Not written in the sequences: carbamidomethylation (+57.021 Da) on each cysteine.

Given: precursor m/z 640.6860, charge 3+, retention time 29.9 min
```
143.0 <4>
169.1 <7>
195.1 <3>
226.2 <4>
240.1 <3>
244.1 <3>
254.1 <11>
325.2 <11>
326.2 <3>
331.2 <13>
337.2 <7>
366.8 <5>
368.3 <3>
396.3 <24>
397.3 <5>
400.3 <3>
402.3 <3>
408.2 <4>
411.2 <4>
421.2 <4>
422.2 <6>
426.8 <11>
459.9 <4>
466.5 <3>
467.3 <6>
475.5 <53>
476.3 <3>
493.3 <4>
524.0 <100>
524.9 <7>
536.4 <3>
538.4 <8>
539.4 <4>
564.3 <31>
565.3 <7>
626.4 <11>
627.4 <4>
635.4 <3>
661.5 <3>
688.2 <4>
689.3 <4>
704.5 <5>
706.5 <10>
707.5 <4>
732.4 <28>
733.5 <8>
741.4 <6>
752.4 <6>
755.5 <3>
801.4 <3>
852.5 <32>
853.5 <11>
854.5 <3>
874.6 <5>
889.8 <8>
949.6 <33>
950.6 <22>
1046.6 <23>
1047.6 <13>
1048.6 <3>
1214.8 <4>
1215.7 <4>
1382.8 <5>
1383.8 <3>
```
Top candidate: no peptide assigned
Measured neutral mass: 1919.036 Da

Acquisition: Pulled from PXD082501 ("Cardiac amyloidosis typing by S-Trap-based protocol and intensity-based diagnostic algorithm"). Biological source: Homo sapiens. Sample conditions: material: endomyocardial biopsy, amyloid-rich microdissected area; clinical group: cardiac amyloidosis; extract: S-Trap tryptic digest. The digesting enzyme was trypsin. Precursors were fragmented using HCD; instrument: Orbitrap Fusion. MS2 resolution: low (0.5 m/z tolerance).